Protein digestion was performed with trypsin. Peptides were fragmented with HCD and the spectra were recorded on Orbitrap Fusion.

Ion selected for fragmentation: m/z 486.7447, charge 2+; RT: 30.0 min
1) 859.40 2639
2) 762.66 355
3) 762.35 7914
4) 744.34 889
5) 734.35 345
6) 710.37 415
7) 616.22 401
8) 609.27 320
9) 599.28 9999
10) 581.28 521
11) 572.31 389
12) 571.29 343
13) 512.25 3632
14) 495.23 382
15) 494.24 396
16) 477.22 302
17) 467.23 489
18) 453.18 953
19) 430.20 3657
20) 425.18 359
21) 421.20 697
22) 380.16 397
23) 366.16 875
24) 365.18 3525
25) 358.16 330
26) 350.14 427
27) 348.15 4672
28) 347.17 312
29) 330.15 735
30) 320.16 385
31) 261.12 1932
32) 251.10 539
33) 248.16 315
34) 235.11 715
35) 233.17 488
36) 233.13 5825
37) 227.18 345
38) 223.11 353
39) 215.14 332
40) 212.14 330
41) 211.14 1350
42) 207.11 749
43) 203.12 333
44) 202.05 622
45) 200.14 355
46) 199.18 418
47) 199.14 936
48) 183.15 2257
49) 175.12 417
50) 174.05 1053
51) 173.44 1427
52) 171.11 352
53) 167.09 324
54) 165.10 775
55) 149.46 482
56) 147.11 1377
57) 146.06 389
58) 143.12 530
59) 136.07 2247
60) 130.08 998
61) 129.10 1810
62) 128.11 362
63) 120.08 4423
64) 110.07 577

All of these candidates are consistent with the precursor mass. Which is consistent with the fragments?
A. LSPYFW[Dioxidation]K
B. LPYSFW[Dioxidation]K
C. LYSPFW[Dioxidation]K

Best fit: B
Matched b and y ions by option: 5 for A, 8 for B and 5 for C.

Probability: 0.90
Fragment matches: y1 147.11, y2 365.18, y3 512.25, y4 599.28, y5 762.35, y6 859.40, y6++ 430.20, b2 211.14, y1-H2O 129.10, y1-NH3 130.08, y2-NH3 348.15, y3-NH3 495.23, y5-H2O 744.34, y6-H2O++ 421.20, a2 183.15, internal SF-CO 207.11, internal PY-CO 233.13, internal SF 235.11, internal YS 251.10, internal PY 261.12, internal SFW[Dioxidation] 453.18, immonium F 120.08, immonium Y 136.07